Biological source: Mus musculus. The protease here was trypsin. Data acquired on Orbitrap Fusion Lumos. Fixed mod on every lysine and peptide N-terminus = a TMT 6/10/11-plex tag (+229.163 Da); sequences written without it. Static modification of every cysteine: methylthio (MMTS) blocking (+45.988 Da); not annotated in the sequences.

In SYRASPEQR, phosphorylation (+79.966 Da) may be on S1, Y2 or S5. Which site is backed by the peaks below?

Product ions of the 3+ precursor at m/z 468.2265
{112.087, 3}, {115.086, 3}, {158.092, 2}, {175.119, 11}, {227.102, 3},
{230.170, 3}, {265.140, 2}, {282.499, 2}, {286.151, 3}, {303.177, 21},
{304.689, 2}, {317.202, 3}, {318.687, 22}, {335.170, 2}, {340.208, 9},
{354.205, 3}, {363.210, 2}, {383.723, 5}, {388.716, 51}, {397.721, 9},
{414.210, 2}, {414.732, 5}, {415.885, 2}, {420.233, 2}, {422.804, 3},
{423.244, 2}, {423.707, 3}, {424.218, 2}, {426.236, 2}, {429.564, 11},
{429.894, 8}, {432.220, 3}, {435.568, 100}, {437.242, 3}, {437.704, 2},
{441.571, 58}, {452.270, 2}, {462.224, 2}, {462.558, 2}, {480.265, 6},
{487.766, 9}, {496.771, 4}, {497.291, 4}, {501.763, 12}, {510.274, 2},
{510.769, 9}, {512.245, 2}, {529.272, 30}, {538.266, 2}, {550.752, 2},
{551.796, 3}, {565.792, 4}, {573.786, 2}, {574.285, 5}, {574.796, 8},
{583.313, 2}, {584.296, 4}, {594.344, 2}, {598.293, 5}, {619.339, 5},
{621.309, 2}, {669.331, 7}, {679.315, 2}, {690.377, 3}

The modified site is S5, giving SYRAS[Phospho]PEQR. A fit to b3^2+ at 318.687, b4^2+ at 354.205 and b2 at 480.265 is obtained with S5 and not with Y2. Putting the modification on S5 matches b1 at 317.202, b3^2+ at 318.687 and b2 at 480.265; putting it on S1 does not.

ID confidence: 99%
Marked peaks:
112.087,imm R-17
158.092,y1-17
175.119,y1
227.102,int PE
230.170,tag ion
265.140,y4^2+
286.151,y2-17
303.177,y2
317.202,b1
318.687,b3^2+
335.170,y6-98^2+
354.205,b4^2+
388.716,b5-98^2+
414.210,y3-18
432.220,y3
435.568,precursor-98^3+
437.242,b6-98^2+
437.704,b5^2+
452.270,a2
462.224,precursor-18^3+
462.558,precursor-18^3+ isotope
480.265,b2
501.763,b7-98^2+
512.245,y4-17
529.272,y4
550.752,b7^2+
565.792,b8-98^2+
598.293,y5-98
619.339,b3-17
669.331,y6-98
690.377,b4-17